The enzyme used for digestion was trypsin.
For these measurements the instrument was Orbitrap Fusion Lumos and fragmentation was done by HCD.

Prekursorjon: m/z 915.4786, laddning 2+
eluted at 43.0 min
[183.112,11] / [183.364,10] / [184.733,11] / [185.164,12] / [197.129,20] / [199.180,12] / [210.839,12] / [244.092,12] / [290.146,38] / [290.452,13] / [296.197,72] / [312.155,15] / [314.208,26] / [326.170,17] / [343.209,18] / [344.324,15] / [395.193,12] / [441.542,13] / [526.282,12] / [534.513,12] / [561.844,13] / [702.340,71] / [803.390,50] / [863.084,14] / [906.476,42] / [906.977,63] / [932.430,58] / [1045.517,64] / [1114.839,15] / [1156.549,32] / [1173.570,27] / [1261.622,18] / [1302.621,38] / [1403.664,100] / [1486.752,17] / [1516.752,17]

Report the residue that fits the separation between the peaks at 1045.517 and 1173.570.
The difference is 128.053, which corresponds to glutamine (Q), residue mass 128.059.

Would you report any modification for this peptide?
No modifications to list.

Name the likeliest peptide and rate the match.
VTLITEQLETPSLDDR
Estimated probability: 0.99
Could also be: none

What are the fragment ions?
183.112 [b2-H2O] | 290.146 [y2] | 296.197 [b3-H2O] | 314.208 [b3] | 702.340 [y6] | 803.390 [y7] | 906.476 [parent-H2O^2] | 906.977 [parent-H2O^2 isotope] | 932.430 [y8] | 1045.517 [y9] | 1156.549 [y10-NH3] | 1173.570 [y10] | 1302.621 [y11] | 1403.664 [y12] | 1516.752 [y13]

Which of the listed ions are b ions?
b3.

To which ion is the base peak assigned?
The ion observed at m/z 1403.664 is y12. It represents the last 12 residues (TEQLETPSLDDR), charge 1+.

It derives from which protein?
Ubiquitin carboxyl-terminal hydrolase-like protein (CTHT_0026420, G0S6J3, Chaetomium thermophilum), residues 26 to 41.